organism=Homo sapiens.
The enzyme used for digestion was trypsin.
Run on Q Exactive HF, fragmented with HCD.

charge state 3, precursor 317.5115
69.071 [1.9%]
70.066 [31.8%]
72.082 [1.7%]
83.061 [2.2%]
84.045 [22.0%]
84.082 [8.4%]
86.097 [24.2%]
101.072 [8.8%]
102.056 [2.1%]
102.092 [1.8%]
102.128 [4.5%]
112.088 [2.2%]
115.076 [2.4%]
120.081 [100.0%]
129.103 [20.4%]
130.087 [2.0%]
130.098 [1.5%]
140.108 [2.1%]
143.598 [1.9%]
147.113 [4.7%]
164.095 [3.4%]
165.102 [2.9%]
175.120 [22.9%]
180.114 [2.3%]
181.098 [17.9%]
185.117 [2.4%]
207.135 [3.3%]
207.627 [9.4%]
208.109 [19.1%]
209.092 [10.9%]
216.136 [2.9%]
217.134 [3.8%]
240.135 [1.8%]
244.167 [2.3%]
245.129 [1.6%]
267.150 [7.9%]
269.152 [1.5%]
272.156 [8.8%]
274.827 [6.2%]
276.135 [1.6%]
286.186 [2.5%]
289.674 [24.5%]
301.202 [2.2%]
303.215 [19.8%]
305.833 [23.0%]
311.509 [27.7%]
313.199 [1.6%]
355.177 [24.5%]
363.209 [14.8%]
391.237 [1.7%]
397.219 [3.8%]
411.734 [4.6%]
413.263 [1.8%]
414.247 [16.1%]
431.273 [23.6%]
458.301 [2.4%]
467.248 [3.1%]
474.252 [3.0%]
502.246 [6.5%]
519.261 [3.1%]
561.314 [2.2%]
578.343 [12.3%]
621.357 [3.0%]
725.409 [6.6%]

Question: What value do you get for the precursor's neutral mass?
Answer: Evaluating 3 × (m/z − 1.00728) gives 949.513 Da.

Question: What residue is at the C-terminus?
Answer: The residue is arginine (R).

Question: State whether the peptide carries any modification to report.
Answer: No reportable modification.

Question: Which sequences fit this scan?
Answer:
1. QPFFQKR: almost certain, 99%

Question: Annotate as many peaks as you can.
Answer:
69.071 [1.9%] unknown
70.066 [31.8%] immonium P
72.082 [1.7%] unknown
83.061 [2.2%] unknown
84.045 [22.0%] immonium Q-17
84.082 [8.4%] immonium K-17
86.097 [24.2%] unknown
101.072 [8.8%] a1
102.056 [2.1%] unknown
102.092 [1.8%] unknown
102.128 [4.5%] unknown
112.088 [2.2%] immonium R-17
115.076 [2.4%] unknown
120.081 [100.0%] immonium F
129.103 [20.4%] unknown
130.087 [2.0%] unknown
130.098 [1.5%] unknown
140.108 [2.1%] unknown
143.598 [1.9%] y2-17^2
147.113 [4.7%] unknown
164.095 [3.4%] unknown
165.102 [2.9%] unknown
175.120 [22.9%] y1
180.114 [2.3%] unknown
181.098 [17.9%] unknown
185.117 [2.4%] unknown
207.135 [3.3%] unknown
207.627 [9.4%] y3-17^2
208.109 [19.1%] b2-18
209.092 [10.9%] b2-17
216.136 [2.9%] unknown
217.134 [3.8%] int(PF-28)
240.135 [1.8%] unknown
244.167 [2.3%] unknown
245.129 [1.6%] int(PF)
267.150 [7.9%] unknown
269.152 [1.5%] unknown
272.156 [8.8%] unknown
274.827 [6.2%] y6^3
276.135 [1.6%] int(FQ)
286.186 [2.5%] y2-17
289.674 [24.5%] y4^2
301.202 [2.2%] unknown
303.215 [19.8%] y2
305.833 [23.0%] unknown
311.509 [27.7%] prec-18^3
313.199 [1.6%] unknown
355.177 [24.5%] b3-18
363.209 [14.8%] y5^2
391.237 [1.7%] unknown
397.219 [3.8%] unknown
411.734 [4.6%] y6^2
413.263 [1.8%] y3-18
414.247 [16.1%] y3-17
431.273 [23.6%] y3
458.301 [2.4%] unknown
467.248 [3.1%] unknown
474.252 [3.0%] unknown
502.246 [6.5%] b4-18
519.261 [3.1%] unknown
561.314 [2.2%] y4-17
578.343 [12.3%] y4
621.357 [3.0%] unknown
725.409 [6.6%] y5